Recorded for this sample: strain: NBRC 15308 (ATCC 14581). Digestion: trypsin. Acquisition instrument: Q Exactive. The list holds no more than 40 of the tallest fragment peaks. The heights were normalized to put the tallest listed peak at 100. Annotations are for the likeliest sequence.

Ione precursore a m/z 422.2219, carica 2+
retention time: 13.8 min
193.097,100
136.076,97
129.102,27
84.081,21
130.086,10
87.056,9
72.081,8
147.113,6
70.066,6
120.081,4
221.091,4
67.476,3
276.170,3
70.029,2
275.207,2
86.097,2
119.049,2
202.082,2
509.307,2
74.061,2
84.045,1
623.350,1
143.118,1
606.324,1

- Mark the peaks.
  84.08 -> imm(K-NH3), 87.06 -> imm(N), 120.08 -> imm(F), 129.10 -> y1-H2O, 130.09 -> y1-NH3, 136.08 -> imm(Y), 147.11 -> y1, 193.10 -> a2, 202.08 -> internal-NS, 221.09 -> b2, 275.21 -> y2, 276.17 -> internal-FK, 509.31 -> y4, 606.32 -> y5-NH3, 623.35 -> y5

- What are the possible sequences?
  #1 GYNSFKK (high, 95%)

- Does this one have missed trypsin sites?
  No cut occurred after K6, so the count is 1.